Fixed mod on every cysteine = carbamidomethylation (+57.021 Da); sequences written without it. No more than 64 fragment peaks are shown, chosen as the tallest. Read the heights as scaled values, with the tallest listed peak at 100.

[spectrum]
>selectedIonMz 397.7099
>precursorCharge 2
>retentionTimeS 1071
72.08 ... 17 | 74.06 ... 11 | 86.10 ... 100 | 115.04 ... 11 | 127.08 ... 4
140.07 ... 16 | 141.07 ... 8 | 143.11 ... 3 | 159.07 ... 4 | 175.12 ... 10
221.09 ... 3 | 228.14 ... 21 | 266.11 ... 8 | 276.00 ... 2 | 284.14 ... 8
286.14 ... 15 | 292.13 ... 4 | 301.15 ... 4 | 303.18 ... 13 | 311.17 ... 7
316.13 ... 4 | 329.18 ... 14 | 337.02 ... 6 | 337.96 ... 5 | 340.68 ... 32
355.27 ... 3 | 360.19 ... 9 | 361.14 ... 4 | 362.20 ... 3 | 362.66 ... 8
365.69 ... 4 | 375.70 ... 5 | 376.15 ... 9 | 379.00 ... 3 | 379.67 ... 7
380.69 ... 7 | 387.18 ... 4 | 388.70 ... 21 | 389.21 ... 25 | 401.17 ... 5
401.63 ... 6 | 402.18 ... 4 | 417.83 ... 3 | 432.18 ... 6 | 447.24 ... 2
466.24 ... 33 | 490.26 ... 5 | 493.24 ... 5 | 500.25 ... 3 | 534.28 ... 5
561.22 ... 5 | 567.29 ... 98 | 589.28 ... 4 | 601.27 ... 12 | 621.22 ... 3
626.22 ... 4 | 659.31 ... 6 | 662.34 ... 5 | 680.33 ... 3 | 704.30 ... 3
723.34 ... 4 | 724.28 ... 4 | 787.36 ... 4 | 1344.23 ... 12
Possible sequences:
1. GGLTYQR (0.80)
Neutral mass: 793.405 Da
Fragment ions:
175.12: y1
303.18: y2
466.24: y3
567.29: y4
228.14: b3
329.18: b4
360.19: y6-H2O 2+
311.17: b4-H2O
388.70: prec-H2O 2+
292.13: int. YQ
86.10: imm(L/I)

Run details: The biological source of the sample is Haloferax mediterranei ATCC 33500. Membrane pellet solubilised with Triton X-100, enriched by DEAE-Sepharose then Q-Sepharose; TCA precipitation, reduction, alkylation, trypsin in-solution digestion, C18 desalting; Agilent 1290 LC with AdvanceBio peptide mapping column, 6550 QTOF, positive ESI, Auto MS/MS top 20. Conditions of this sample: strain: R-4 (ATCC 33500); material: membrane fraction (detergent micelles); genotype: wild type; treatment: anaerobic with 50 mM nitrate (denitrifying); time: 6 days anaerobic incubation; medium: 20% salt water with 0.5% yeast extract; extract: Triton X-100 solubilised membrane proteins; method: reversed-phase peptide LC, positive ESI QTOF, Auto MS/MS. The peptides result from digestion with trypsin. Fragmentation mode: CID.